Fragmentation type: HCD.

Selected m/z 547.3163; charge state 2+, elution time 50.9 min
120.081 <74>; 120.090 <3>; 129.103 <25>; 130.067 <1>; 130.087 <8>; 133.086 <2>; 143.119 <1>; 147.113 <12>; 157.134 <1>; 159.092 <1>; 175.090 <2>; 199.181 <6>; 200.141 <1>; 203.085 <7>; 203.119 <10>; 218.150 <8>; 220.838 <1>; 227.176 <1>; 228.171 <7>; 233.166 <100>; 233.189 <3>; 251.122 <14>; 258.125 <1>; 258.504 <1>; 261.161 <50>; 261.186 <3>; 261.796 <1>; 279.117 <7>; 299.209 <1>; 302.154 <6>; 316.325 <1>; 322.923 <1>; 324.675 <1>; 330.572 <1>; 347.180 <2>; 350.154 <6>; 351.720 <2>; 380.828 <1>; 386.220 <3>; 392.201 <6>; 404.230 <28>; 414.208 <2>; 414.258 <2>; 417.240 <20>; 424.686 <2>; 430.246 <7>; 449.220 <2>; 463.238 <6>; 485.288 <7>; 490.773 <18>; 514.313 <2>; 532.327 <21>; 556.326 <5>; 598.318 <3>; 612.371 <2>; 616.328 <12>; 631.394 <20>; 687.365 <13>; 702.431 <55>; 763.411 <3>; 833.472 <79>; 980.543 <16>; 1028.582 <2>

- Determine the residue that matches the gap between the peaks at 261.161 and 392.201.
  The residue matching the gap of 131.040 is methionine (M), residue mass 131.040.

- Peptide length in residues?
  Length: 9 residues.

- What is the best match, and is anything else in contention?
  LFMAVKWAK
Chance of being right: 99%

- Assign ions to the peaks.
  immonium F: 120.081
y1-18: 129.103
y1-17: 130.087
y1: 147.113
immonium W: 159.092
int(MA-28): 175.090
y2-18: 200.141
int(MA): 203.085
y2: 218.150
int(VK): 228.171
a2: 233.166
int(FM-28): 251.122
int(WA): 258.125
b2: 261.161
int(FM): 279.117
int(AVK): 299.209
int(MAV): 302.154
int(FMA): 350.154
y6(2+): 351.720
y3-18: 386.220
b3: 392.201
y3: 404.230
y7(2+): 417.240
int(MAVK): 430.246
int(FMAV): 449.220
b4: 463.238
int(AVKW): 485.288
y8(2+): 490.773
y4-18: 514.313
y4: 532.327
y5: 631.394
y6: 702.431
y7: 833.472
y8: 980.543

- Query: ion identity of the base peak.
  That peak, m/z 233.166, is a2: the first 2 residues (LF), charge 1+, minus CO.

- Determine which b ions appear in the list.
  b2, b3 and b4.